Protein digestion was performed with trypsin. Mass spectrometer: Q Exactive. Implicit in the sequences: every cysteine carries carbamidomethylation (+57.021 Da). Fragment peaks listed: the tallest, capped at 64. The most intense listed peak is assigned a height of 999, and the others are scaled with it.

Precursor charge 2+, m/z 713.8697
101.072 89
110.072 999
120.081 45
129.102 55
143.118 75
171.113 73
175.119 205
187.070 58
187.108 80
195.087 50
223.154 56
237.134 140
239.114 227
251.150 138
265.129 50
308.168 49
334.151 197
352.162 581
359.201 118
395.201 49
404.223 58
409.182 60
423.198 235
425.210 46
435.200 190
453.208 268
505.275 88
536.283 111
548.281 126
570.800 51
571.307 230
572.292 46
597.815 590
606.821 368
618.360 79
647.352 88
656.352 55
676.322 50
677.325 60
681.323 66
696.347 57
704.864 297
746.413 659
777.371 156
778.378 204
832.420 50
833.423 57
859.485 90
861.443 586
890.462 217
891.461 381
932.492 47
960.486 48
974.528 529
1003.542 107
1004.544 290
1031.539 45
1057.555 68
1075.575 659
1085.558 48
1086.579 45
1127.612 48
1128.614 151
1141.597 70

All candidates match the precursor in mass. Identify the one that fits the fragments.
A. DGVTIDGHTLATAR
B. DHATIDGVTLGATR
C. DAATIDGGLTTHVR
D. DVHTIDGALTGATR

D. Matched ions (b and y): 2 for A, 4 for B, 3 for C and 13 for D.

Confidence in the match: very strong
Assignments:
110.07,immonium H
175.12,y1
187.11,a2
237.13,internal VH
239.11,internal HT
334.15,b3-H2O
352.16,b3
404.22,y4
435.20,b4-H2O
453.21,b4
505.28,y5
548.28,b5-H2O
597.82,y12-H2O++
606.82,y12++
618.36,y6
647.35,y13-H2O++
656.35,y13++
681.32,b6
704.86,precursor-H2O++
746.41,y8
861.44,y9
974.53,y10
1057.56,y11-H2O
1075.58,y11
Likely co-fragmented peptide: DAVHLLTTSEPSR [z=2] - b2 187.07, y3 359.20, b4 423.20, b5 536.28, y7 777.37, y8 890.46, y9 1003.54